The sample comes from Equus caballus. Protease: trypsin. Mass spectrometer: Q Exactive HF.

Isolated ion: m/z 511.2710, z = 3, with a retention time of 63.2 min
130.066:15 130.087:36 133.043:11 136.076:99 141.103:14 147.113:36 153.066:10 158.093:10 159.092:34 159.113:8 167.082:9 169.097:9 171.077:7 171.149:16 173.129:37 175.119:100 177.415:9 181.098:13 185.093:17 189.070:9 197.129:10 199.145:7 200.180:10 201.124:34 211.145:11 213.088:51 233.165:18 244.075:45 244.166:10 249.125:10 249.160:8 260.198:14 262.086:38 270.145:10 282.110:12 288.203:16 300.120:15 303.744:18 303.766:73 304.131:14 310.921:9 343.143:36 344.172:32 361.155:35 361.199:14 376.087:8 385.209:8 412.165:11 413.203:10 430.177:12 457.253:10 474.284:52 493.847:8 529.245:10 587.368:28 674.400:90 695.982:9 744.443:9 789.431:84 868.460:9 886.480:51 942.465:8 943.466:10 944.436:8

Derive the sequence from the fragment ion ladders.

For the precursor at m/z 511.2710 in charge state 3+, the neutral mass is 1530.791 Da.

The y series is read from the C-terminus and starts from water plus a proton (19.018):
y1 175.119: +156.101 = R
y2 361.199: +186.080 = W
y3 474.284: +113.085 = L/I
y4 587.368: +113.084 = L/I
y5 674.400: +87.032 = S
y6 789.431: +115.031 = D
y7 886.480: +97.049 = P
Interval from the last y ion to the full peptide (MH+): 645.32 = a stretch that the mass alone does not identify

The b series is read from the N-terminus and starts from a proton (1.007):
b2 262.086: +261.079 = a gap that may be C(+57.02) + T, or M(+15.99) + N (this step gives no order)
b3 361.155: +99.069 = V

Joining the ladders at b 361.155 and y 886.480: 285.17 = a stretch that the mass alone does not identify

Partial sequence: <gap 261.079>V<gap 285.17>PDSLLWR. Leu and Ile weigh the same, so both are written L.

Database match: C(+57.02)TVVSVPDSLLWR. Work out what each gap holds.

261.079 Da is C(+57.02)T, whose residues add up to 261.078.
285.17 Da is VSV, whose residues add up to 285.169.
Total: 1530.786 Da calculated, 1530.791 Da from the precursor.

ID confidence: high, 99%
Labelled peaks: 133.043 -> a1, 158.093 -> y1-NH3, 159.092 -> imm(W), 171.149 -> int. VV-CO, 173.129 -> int. TV-CO, 175.119 -> y1, 185.093 -> int. PD-CO, 197.129 -> int. VP, 199.145 -> int. VV, 201.124 -> int. TV, 213.088 -> int. PD, 244.075 -> b2-H2O, 262.086 -> b2, 282.110 -> int. PDS-H2O, 300.120 -> int. PDS, 343.143 -> b3-H2O, 344.172 -> y2-NH3, 361.155 -> b3, 361.199 -> y2, 413.203 -> int. PDSL, 457.253 -> y3-NH3, 474.284 -> y3, 529.245 -> b5-H2O, 587.368 -> y4, 674.400 -> y5, 789.431 -> y6, 886.480 -> y7